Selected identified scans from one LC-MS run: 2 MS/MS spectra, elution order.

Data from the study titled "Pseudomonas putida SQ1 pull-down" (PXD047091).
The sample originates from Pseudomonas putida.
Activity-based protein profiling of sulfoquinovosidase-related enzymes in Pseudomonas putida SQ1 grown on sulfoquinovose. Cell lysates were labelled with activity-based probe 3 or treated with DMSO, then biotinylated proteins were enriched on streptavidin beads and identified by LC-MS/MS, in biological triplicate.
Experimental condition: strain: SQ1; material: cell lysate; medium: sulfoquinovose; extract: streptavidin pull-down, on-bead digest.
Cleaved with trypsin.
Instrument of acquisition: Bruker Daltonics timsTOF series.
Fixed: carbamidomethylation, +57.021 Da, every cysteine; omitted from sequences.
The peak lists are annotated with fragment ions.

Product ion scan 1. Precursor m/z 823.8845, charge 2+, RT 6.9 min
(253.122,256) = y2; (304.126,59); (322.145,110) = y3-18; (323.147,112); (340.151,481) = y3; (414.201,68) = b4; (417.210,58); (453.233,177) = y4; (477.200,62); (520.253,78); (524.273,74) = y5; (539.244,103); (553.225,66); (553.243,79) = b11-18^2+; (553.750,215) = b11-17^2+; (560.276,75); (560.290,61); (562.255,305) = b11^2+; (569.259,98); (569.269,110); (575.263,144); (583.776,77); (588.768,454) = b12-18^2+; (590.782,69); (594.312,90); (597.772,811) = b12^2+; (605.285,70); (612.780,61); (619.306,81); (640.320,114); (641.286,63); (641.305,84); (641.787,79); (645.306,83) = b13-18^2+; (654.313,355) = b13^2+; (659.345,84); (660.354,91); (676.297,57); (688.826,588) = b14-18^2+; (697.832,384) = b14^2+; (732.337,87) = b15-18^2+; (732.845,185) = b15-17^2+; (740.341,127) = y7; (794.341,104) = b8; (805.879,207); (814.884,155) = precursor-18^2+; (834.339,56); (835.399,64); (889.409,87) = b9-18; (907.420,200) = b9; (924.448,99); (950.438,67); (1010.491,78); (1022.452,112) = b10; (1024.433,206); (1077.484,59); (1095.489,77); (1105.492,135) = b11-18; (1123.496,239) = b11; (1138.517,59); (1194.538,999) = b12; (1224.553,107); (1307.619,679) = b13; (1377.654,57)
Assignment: AVENGADHIDTAISSF
Confidence in the match: very high
Precursor mass error: -2.4 ppm
Cleavages seen: 8 of 15
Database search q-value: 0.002
Cleavage: one end was not made by the enzyme

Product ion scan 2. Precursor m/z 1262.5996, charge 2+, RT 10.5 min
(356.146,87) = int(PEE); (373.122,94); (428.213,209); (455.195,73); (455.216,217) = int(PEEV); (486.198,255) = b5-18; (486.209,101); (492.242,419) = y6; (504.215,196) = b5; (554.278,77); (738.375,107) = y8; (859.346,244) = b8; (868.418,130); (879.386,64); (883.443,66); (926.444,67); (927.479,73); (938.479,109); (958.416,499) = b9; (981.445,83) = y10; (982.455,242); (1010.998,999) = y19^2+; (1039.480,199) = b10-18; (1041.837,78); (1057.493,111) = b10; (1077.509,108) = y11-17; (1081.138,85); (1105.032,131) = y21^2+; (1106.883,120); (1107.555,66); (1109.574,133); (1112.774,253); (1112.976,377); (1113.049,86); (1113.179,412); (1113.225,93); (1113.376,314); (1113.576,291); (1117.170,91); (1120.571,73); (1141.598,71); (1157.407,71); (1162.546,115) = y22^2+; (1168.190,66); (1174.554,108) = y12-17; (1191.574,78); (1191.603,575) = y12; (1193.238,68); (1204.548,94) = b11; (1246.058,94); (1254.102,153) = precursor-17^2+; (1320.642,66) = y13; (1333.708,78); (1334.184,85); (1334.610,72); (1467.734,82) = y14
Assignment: SIDGMPEEVVFEPLNEFVGGGSSK
Confidence in the match: high
Precursor mass error: +0.3 ppm
Cleavages seen: 11 of 23
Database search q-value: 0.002
Cleavage: one end was not made by the enzyme